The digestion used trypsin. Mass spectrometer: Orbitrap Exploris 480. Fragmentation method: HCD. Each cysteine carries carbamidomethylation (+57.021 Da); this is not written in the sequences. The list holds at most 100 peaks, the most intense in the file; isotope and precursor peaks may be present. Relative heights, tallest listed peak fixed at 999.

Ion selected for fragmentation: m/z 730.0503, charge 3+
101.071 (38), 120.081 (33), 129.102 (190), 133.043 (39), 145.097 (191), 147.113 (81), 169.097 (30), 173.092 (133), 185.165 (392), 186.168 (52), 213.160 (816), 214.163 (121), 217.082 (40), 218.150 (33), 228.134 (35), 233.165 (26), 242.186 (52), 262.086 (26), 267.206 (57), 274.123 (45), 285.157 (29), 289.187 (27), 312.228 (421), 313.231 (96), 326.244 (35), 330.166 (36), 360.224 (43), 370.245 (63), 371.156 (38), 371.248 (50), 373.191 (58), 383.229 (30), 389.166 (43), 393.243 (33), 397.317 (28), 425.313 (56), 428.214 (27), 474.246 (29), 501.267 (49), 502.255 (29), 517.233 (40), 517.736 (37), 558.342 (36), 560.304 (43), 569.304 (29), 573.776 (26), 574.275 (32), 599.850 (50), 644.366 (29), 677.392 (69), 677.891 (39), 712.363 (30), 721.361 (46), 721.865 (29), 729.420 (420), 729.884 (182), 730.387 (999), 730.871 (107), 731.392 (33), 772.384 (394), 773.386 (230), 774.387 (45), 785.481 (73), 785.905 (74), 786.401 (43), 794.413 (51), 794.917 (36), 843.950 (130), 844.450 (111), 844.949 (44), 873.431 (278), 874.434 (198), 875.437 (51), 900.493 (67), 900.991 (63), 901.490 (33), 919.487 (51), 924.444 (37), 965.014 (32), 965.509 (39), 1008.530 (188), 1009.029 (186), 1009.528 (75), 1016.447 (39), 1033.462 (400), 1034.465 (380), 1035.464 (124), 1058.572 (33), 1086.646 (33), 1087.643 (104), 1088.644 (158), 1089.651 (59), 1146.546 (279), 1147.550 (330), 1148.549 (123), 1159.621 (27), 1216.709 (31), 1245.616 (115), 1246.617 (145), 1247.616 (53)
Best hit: TASEIVQGDKTGDTPLSEIVK
Match confidence: 99%
Mods: none; Calculated mass: 2187.1271 Da; Precursor mass error: +0.9 ppm; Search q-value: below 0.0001; Precursor neutral mass: 2187.129 Da; Order not fixed by the main ion series: T1-A2, Q7-D9, G12-T14, P15-V20
Peak assignments: 101.071 -> imm. Q, 129.102 -> y(1)-H2O, 145.097 -> a(2), 147.113 -> y(1), 173.092 -> b(2), 371.156 -> b(4)-H2O, 389.166 -> b(4), 393.243 -> y(7)++, 502.255 -> b(5), 644.366 -> y(12)++, 785.481 -> y(7), 785.905 -> y(15)-NH3++, 786.401 -> y(15)-NH3++ iso1, 794.413 -> y(15)++, 794.917 -> y(15)++ iso1, 843.950 -> y(16)++, 844.450 -> y(16)++ iso1, 844.949 -> y(16)++ iso2, 900.493 -> y(17)++, 900.991 -> y(17)++ iso1, 901.490 -> y(17)++ iso2, 965.014 -> y(18)++, 965.509 -> y(18)++ iso1, 1008.530 -> y(19)++, 1009.029 -> y(19)++ iso1, 1009.528 -> y(19)++ iso2, 1058.572 -> y(10), 1159.621 -> y(11)
Probable co-eluting peptide: VLVLCTPDAEAAAK (2+), giving 213.160 -> b(2), 218.150 -> y(2), 289.187 -> y(3), 312.228 -> b(3), 360.224 -> y(4), 425.313 -> b(4), 560.304 -> y(6), 772.384 -> y(8), 873.431 -> y(9), 1033.462 -> y(10), 1146.546 -> y(11), 1245.616 -> y(12)